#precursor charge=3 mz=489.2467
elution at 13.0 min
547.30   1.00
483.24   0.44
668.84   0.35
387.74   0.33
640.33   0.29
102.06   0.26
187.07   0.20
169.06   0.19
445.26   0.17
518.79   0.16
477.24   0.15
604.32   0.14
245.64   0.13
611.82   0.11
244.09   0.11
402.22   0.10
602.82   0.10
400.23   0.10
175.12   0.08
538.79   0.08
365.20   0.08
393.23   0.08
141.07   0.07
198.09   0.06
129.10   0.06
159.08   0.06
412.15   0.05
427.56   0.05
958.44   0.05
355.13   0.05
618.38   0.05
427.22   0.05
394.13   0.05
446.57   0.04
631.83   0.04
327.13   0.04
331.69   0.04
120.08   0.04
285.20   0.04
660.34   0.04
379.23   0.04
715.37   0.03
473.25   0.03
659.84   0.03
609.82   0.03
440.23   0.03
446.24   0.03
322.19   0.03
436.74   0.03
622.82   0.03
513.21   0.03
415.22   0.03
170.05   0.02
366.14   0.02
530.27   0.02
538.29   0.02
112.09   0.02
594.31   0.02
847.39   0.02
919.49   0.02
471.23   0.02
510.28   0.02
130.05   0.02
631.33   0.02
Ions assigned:
- 175.12: y_1 +R
- 322.19: y_2 +F
- 393.23: y_3 +A
- 245.64: y_4²⁺ +P
- 618.38: y_5 +K
- 387.74: y_6²⁺ +R
- 445.26: y_7²⁺ +D
- 518.79: y_8²⁺ +F
- 547.30: y_9²⁺ +G
- 611.82: y_10²⁺ +E
- 640.33: y_11²⁺ +G
- 427.22: y_11³⁺
- 668.84: y_12²⁺ +G
- 187.07: b_2 +EG
- 244.09: b_3 +G
- 473.25: y_4-NH3
- 379.23: y_6-NH3²⁺
- 436.74: y_7-NH3²⁺
- 510.28: y_8-NH3²⁺
- 538.29: y_9-H2O²⁺
- 538.79: y_9-NH3²⁺
- 602.82: y_10-H2O²⁺
- 631.33: y_11-H2O²⁺
- 659.84: y_12-H2O²⁺
- 660.34: y_12-NH3²⁺
- 169.06: b_2-H2O
- 355.13: b_4-H2O
- 412.15: b_5-H2O
- 958.44: b_9-H2O
- 102.06: a_1
- 159.08: a_2
- 483.24: precursor-H2O³⁺
- 285.20: internal-RK
- 400.23: internal-DRK
- 112.09: imm(R-NH3)
- 120.08: imm(F)
- 427.56: y_11³⁺ isotope
Proposed peptide: EGGEGFDRKPAFR
P(correct): 0.99
Could also be: none
Modified residues: none
Formula: C64H96N20O20
Theoretical neutral mass: 1464.7110 Da
Mass error: +5.0 ppm
Share of listed intensity explained: 80%
Bond coverage: 12 of 12
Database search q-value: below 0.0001
Source protein: Conserved domain protein (DVU_0907, Q72DM2)
Observed mass: 1464.718 Da

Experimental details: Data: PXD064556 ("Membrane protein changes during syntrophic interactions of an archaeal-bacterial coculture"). Species in the dataset: Nitratidesulfovibrio vulgaris str. Hildenborough and Methanococcus maripaludis S2. Sample conditions: material: whole cells; medium: CCMA medium, anaerobic, 37 °C; time: stationary phase. The protein sample was treated with trypsin for digestion. The instrument in this experiment was Orbitrap Exploris 480; ions were fragmented by HCD.